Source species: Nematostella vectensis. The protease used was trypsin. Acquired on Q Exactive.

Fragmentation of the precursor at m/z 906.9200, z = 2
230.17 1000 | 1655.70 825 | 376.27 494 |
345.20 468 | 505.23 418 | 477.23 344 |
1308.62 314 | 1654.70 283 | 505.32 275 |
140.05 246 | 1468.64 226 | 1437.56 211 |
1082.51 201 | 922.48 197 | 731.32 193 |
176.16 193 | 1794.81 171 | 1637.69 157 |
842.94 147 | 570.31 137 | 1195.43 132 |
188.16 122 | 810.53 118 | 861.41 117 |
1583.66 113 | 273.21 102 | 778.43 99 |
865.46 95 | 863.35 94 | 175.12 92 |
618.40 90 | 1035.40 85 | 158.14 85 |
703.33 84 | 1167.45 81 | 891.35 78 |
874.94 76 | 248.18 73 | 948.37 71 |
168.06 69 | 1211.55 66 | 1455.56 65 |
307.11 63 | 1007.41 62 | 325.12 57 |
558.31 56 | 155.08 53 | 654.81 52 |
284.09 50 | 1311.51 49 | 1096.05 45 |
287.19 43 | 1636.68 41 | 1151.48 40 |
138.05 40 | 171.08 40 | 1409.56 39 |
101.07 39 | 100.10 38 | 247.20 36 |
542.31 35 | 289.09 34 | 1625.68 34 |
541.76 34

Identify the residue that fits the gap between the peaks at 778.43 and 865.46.
A gap of 87.03 fits serine (S), residue mass 87.03.

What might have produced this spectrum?
1. (+229.16)-DC(+57.02)PEC(+57.02)GSC(+57.02)IEK(+229.16) 0.99

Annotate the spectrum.
230.17: cleaved tag | 376.27: y1 | 345.20: b1 | 505.23: b2 | 477.23: a2 | 505.32: y2 | 1468.64: y10 | 1437.56: b10 | 1082.51: y7 | 922.48: y6 | 731.32: b4 | 1195.43: b8 | 778.43: y4 | 865.46: y5 | 863.35: a5 | 618.40: y3 | 1035.40: b7 | 703.33: a4 | 1167.45: a8 | 891.35: b5 | 948.37: b6 | 1211.55: y8 | 1007.41: a7 | 654.81: y9 2+ | 1409.56: a10 | 541.76: y7 2+

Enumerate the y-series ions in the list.
y1, y2, y3, y4, y5, y6, y7, y8, y9 and y10.